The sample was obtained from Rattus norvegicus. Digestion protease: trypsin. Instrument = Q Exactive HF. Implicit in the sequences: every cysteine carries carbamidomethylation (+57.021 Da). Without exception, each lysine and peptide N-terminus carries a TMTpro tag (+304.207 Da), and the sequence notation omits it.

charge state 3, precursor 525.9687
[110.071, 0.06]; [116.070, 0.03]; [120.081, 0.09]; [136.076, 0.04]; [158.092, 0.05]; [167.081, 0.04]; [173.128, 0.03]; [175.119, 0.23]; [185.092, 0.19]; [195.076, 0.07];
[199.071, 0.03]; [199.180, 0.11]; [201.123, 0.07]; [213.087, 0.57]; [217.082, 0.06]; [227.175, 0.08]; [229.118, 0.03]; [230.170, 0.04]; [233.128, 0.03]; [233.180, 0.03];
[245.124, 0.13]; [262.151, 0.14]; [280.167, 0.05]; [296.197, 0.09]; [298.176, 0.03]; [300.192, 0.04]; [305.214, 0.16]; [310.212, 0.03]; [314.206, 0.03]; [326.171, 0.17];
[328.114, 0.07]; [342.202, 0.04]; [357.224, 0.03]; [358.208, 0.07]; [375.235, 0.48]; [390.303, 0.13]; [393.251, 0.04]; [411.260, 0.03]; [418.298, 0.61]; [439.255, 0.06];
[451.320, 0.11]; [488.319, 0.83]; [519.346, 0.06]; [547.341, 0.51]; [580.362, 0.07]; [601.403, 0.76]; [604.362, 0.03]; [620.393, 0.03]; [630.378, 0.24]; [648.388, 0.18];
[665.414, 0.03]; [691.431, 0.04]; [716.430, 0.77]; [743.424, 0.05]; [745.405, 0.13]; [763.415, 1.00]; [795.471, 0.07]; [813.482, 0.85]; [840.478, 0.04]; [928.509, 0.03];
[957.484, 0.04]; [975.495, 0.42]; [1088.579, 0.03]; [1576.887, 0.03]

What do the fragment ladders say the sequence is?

With m/z 525.9687 and charge 3+, the precursor has a neutral mass of 1574.884 Da.

In the y series, reading runs from the C-terminus and begins at water plus a proton (19.018):
y1 175.119: +156.101 = R
y2 262.151: +87.032 = S
y3 375.235: +113.084 = L/I
y4 488.319: +113.084 = L/I
y5 601.403: +113.084 = L/I
y6 716.430: +115.027 = D
y7 813.482: +97.052 = P
y8 928.509: +115.027 = D
Intact peptide (MH+) less the final y ion: 647.38 = unidentified residues

Take a proton (1.007) as the start and read the b series from the N-terminus:
b1 418.298: +417.291 = L/I with the terminal +304.21
b2 547.341: +129.043 = E
b3 648.388: +101.047 = T
b4 763.415: +115.027 = D
b6 975.495: +212.080 = a gap that may be D + P (this step gives no order)
b7 1088.579: +113.084 = L/I

The spectrum is assigned to LETDPDIIISR, calculated mass 1574.884 Da. The steps do not tell L from I, so the letters chosen there are not shown by the ladders.

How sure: firm, 99%
Fragment annotation:
175.119 y1
262.151 y2
375.235 y3
488.319 y4
601.403 y5
716.430 y6
813.482 y7
928.509 y8
418.298 b1
547.341 b2
648.388 b3
763.415 b4
975.495 b6
1088.579 b7
158.092 y1-NH3
245.124 y2-NH3
357.224 y3-H2O
358.208 y3-NH3
795.471 y7-H2O
630.378 b3-H2O
745.405 b4-H2O
957.484 b6-H2O
390.303 a1
519.346 a2
620.393 a3
173.128 int IS-CO
185.092 int DP-CO
199.071 int TD-H2O
199.180 int II-CO
201.123 int IS
213.087 int DP
217.082 int TD
227.175 int II
229.118 int DI
296.197 int IIS-H2O
314.206 int IIS
326.171 int PDI
328.114 int DPD
342.202 int DII
439.255 int PDII
305.214 cleaved tag